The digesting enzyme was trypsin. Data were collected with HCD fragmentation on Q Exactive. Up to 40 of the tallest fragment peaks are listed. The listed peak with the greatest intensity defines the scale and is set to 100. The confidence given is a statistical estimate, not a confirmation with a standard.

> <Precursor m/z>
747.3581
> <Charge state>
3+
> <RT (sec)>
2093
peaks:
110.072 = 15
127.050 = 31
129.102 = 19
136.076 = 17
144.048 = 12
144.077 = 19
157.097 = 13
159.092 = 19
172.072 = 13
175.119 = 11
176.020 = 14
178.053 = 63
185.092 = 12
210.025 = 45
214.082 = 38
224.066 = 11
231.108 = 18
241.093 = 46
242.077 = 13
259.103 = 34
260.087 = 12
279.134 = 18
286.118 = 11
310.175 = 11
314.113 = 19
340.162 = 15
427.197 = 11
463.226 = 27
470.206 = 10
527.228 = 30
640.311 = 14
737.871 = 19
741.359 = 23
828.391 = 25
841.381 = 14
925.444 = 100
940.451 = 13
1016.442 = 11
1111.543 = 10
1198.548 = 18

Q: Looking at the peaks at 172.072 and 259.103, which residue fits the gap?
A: The residue mass of serine (S) is 87.032, which matches the gap of 87.031.

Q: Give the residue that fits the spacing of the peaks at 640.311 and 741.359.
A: The distance between the peaks is 101.048, which fits the residue mass of threonine (T), 101.048.

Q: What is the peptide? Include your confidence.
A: [Carbamidomethyl]-NSVYATHADISVPSTLGC[Carbamidomethyl]YK
Match confidence: 90%

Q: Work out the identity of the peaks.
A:
imm(H)	110.072
y1-H2O	129.102
imm(Y)	136.076
a1	144.077
int(PS-CO)	157.097
b1	172.072
int(PS)	185.092
a2	231.108
b2-H2O	241.093
b2-NH3	242.077
b2	259.103
y2	310.175
b3-H2O	340.162
y8²⁺	463.226
y3	470.206
y4	527.228
y5	640.311
y6	741.359
y7	828.391
y8	925.444
b9	1016.442
y10	1111.543
b11-H2O	1198.548

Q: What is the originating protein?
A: WSC domain-containing protein (BOX15_Mlig032065g1, A0A267G580), residues 627 to 646; the same sequence is also encoded elsewhere (other genes: 4).